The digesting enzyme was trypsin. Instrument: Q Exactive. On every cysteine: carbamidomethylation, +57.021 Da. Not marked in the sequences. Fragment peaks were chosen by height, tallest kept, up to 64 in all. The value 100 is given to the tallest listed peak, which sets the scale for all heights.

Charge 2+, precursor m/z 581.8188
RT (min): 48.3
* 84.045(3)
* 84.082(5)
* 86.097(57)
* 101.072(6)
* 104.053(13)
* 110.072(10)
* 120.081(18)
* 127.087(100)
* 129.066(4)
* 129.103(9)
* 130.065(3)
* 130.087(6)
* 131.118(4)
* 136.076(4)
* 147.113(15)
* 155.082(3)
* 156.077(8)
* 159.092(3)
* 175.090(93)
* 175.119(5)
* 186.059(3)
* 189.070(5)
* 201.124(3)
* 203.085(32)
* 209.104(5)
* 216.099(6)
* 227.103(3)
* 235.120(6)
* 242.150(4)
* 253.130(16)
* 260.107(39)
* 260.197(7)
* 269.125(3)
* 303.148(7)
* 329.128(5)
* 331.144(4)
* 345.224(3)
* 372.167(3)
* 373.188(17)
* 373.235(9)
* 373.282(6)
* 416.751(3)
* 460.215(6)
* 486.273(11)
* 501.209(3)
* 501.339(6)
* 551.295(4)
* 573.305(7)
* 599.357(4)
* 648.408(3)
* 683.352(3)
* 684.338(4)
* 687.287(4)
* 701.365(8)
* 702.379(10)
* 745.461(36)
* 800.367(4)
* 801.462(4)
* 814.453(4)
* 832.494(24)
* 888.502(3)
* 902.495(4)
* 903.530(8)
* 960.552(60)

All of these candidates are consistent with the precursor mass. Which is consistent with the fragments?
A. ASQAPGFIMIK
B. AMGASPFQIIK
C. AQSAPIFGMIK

B: AMGASPFQIIK. Matching the b and y ions to the spectrum gives 2 for A, 14 for B and 2 for C.

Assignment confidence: confident, 99%
Marked peaks: y(1) 147.113; y(2) 260.197; y(3) 373.282; y(4) 501.339; y(5) 648.408; y(6) 745.461; y(6) 2+ 373.235; y(7) 832.494; y(7) 2+ 416.751; y(8) 903.530; y(9) 960.552; b(2) 203.085; b(3) 260.107; b(4) 331.144; y(1)-H2O 129.103; y(1)-NH3 130.087; a(2) 175.090; a(4) 303.148; p-NH3 2+ 573.305; internal GA 129.066; internal MG 189.070; internal GAS 216.099; internal QI 242.150; internal PFQ 373.188; internal SPFQ 460.215; internal PFQI 486.273; internal PFQII 599.357; imm. Q-NH3 84.045; imm. K-NH3 84.082; imm. L/I 86.097; imm. Q 101.072; imm. M 104.053; imm. F 120.081